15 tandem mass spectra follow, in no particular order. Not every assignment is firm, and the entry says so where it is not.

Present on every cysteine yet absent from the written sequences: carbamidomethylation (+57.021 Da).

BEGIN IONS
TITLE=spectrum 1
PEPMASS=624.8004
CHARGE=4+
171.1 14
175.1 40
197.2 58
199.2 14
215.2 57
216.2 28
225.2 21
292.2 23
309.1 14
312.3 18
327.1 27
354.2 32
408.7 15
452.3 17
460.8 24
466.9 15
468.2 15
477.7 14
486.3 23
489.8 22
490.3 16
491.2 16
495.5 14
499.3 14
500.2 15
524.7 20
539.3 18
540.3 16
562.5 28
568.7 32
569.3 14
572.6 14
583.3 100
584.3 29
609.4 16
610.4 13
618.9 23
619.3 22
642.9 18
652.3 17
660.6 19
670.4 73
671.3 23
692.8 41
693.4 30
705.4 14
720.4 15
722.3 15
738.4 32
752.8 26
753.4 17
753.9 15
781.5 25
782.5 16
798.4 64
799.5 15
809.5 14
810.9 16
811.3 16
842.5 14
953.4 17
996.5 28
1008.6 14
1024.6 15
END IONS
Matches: no confident match

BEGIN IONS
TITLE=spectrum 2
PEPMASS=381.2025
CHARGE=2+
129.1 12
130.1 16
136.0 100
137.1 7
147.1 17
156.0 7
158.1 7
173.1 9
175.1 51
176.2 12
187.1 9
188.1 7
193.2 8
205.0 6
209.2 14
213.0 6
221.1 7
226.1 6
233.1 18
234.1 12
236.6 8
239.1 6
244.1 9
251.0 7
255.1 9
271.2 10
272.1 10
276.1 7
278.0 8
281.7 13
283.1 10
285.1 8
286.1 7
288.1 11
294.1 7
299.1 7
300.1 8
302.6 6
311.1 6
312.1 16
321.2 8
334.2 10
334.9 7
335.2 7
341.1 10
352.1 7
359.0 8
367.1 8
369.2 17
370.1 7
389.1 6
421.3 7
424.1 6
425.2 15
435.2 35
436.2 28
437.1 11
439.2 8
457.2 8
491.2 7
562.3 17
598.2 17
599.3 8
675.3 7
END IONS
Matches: no peptide assigned

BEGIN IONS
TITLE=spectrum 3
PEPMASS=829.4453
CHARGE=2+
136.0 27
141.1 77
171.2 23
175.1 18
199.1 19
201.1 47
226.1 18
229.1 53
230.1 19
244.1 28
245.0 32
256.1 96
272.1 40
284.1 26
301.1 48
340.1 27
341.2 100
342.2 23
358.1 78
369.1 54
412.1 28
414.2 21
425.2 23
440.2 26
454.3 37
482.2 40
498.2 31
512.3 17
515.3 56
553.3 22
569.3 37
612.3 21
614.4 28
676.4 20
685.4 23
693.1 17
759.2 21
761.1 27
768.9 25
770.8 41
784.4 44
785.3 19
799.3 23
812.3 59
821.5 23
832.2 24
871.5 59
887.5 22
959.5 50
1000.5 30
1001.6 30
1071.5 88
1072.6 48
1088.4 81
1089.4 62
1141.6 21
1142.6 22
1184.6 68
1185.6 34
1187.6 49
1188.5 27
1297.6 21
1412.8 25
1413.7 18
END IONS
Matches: unknown

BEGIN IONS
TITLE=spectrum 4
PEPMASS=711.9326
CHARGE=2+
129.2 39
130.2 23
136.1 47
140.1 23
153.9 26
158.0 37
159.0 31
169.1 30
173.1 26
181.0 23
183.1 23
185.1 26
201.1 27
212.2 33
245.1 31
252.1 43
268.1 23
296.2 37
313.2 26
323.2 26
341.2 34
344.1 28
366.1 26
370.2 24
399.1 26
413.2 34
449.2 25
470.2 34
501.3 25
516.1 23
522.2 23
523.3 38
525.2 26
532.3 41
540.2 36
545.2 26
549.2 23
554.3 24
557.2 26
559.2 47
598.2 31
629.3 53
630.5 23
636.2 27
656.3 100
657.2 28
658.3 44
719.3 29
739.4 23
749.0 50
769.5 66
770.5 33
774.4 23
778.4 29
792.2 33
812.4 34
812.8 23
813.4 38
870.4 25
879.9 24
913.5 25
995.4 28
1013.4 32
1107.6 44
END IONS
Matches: no reliable match

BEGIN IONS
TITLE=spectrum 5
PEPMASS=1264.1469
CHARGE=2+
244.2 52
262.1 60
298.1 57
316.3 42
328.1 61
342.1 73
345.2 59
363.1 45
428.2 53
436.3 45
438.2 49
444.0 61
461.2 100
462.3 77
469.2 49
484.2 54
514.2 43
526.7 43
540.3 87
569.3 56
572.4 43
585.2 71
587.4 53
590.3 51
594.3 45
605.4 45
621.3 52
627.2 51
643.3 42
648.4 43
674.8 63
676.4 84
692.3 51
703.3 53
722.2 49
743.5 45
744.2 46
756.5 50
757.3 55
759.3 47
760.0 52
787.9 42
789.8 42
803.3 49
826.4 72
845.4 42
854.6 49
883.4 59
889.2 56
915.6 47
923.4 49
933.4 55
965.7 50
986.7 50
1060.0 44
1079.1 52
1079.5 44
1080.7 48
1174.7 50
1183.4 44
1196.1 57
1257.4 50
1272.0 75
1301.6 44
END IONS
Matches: none found

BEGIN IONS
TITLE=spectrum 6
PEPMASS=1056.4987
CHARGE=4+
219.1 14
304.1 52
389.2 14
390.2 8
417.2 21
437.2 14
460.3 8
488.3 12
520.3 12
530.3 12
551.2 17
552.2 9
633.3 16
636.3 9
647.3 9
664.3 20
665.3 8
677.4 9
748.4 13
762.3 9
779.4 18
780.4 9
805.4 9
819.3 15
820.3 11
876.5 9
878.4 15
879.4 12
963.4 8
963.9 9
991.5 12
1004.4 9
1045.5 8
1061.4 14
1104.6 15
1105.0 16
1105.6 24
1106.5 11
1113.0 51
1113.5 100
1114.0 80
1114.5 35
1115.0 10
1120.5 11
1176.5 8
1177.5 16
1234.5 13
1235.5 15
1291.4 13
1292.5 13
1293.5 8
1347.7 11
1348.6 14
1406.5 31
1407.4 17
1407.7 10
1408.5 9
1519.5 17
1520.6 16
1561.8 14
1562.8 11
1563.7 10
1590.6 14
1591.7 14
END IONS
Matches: no reliable match

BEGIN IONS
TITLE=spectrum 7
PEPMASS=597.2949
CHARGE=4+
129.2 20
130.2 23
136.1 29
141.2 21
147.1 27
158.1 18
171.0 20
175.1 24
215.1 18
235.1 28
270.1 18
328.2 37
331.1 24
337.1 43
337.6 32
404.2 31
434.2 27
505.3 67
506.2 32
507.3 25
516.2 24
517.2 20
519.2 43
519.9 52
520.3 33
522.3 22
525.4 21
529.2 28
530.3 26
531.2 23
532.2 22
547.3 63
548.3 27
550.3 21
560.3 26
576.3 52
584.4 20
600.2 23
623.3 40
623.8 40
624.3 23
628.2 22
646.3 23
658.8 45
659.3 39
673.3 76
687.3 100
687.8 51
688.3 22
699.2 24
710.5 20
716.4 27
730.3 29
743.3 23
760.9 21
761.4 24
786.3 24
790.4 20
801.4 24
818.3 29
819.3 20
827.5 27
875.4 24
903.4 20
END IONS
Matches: unknown

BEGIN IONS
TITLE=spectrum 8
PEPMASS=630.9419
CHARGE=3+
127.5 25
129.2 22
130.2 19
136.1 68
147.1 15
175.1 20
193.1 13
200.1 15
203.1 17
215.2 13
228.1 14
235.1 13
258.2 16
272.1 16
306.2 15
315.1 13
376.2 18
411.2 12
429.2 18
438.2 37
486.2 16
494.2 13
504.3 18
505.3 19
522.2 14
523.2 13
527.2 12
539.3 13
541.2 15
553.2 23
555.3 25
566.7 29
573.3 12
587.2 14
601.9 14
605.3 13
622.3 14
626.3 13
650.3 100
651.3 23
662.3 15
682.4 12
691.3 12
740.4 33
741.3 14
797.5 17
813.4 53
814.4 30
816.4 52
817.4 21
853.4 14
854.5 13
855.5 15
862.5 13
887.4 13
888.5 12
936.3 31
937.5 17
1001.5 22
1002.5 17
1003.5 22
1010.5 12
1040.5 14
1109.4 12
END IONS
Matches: no reliable match

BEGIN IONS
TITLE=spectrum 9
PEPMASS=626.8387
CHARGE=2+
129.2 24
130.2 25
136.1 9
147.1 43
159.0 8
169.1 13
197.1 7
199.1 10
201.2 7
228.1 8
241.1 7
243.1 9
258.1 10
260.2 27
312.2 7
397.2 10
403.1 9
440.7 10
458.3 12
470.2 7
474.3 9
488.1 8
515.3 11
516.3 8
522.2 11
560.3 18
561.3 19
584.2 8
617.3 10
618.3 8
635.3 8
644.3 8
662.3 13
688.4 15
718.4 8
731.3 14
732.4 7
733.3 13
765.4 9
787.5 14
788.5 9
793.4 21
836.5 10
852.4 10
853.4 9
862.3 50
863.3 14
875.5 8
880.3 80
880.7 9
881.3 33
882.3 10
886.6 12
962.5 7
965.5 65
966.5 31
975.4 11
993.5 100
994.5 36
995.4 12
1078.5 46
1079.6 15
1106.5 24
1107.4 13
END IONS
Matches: not identified

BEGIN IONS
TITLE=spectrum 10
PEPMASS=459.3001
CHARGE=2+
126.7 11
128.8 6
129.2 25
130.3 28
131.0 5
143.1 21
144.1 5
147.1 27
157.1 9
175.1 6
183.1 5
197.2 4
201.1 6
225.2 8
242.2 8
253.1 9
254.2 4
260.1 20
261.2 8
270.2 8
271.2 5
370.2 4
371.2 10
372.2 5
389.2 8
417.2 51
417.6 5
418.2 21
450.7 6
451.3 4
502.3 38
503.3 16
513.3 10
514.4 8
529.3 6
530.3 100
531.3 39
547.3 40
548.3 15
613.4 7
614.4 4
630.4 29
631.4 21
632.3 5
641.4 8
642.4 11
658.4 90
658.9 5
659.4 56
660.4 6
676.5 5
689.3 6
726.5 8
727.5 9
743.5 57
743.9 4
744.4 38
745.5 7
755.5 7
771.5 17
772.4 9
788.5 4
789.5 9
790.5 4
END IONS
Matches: {"QFIRILK": "70%", "RLFIQLK": "5%", "other": "25%"}
More than one peptide fits the precursor and some of the fragments.
Labelled peaks, assuming the first: 147.1 = y1 +K, 260.1 = y2 +L, 529.3 = y4 +RI, 642.4 = y5 +I, 789.5 = y6 +F, 389.2 = b3 +QFI, 658.4 = b5 +RI, 771.5 = b6 +L, 129.2 = y1-18, 242.2 = y2-18, 371.2 = b3-18, 641.4 = b5-17, 630.4 = a5, 772.4 = b6+i, 790.5 = y6+i

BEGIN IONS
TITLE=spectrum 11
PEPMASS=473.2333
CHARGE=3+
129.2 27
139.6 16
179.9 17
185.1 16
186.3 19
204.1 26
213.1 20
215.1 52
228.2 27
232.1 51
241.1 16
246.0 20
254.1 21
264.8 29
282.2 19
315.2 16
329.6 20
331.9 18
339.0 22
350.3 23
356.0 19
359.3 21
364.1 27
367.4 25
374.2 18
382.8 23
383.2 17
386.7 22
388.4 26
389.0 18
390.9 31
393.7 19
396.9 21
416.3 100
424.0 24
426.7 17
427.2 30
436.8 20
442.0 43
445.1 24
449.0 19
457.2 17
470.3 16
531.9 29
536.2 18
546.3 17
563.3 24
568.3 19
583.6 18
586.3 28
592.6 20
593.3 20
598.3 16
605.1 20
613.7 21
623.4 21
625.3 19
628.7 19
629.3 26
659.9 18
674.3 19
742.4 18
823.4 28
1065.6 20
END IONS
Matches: not identified

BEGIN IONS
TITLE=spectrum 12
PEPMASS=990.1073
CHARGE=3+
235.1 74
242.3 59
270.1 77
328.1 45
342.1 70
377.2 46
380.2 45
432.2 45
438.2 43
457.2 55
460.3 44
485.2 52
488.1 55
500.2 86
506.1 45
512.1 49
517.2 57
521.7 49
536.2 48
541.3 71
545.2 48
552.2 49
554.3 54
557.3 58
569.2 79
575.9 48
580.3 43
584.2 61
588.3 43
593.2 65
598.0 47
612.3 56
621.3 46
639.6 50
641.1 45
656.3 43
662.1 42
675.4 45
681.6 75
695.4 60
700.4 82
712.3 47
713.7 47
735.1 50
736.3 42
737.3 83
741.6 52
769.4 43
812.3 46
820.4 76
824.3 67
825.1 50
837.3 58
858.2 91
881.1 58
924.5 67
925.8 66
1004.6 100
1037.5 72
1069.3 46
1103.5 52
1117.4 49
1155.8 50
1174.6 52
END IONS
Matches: no confident match

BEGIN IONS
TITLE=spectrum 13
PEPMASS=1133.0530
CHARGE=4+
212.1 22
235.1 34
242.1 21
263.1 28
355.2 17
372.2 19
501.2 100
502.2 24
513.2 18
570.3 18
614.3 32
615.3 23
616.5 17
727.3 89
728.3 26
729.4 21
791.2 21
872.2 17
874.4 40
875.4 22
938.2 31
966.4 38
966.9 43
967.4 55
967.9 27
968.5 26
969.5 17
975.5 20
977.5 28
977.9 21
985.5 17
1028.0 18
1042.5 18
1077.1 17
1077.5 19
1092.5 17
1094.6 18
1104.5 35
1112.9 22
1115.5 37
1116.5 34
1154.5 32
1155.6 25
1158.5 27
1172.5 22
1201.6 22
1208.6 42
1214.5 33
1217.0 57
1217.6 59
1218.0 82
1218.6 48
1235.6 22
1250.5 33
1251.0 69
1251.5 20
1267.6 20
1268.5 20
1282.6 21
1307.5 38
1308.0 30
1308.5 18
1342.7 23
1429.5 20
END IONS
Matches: {"ESSLEERPLIKPDPEEEDNYELLNM[Oxidation]SIQVLQFPEPQEK": "90%"}
Modified residues: oxidation on M25
Protein: Uncharacterized protein (Tery_3870, Q10XW5)
Labelled peaks: 501.2 = y4, 727.3 = y6 +PE, 874.4 = y7 +F, 1115.5 = y9 +LQ, 1214.5 = y10 +V, 1342.7 = y11 +Q, 1201.6 = y30(3+), 1154.5 = b10, 1282.6 = b11 +K, 1104.5 = b19(2+), 791.2 = b20(3+) +Y, 1251.0 = b21(2+) +E, 1307.5 = b22(2+) +L, 985.5 = y8-17, 502.2 = y4+i, 728.3 = y6+i, 875.4 = y7+i, 1155.6 = b10+i

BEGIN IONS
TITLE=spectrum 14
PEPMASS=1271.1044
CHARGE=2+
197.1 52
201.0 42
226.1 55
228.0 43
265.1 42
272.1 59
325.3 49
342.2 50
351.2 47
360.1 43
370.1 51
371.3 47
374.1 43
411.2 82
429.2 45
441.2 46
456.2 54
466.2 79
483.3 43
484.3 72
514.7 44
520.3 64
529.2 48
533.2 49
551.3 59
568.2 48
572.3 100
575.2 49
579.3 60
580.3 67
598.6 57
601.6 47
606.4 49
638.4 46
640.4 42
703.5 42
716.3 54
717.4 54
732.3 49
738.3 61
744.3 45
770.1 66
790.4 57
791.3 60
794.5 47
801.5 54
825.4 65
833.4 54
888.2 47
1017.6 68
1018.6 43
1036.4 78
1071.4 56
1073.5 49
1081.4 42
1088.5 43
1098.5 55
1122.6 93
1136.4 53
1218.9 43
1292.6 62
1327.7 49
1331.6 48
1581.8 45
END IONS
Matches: unidentified

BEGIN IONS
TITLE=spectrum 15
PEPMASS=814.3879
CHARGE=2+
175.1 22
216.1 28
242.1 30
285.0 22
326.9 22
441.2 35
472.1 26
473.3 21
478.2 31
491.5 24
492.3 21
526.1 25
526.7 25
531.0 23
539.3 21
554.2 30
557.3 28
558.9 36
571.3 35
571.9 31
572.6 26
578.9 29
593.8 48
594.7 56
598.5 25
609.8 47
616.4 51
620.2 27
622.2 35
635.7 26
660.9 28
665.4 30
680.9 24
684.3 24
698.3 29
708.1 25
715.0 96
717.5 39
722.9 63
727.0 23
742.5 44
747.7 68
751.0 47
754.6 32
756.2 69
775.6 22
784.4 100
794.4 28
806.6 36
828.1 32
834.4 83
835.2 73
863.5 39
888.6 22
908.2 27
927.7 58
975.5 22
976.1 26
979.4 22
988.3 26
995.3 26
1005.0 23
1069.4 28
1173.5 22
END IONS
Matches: no peptide assigned

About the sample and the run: Sample species: Trichodesmium erythraeum IMS101. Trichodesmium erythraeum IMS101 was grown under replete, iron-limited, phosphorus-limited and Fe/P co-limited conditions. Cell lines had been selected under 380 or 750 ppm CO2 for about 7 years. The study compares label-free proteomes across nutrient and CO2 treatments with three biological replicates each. Experimental condition: strain: IMS101. Peptides were produced with trypsin as the protease. Mass spectrometer: Orbitrap Fusion. MS2 resolution: low (0.5 m/z tolerance).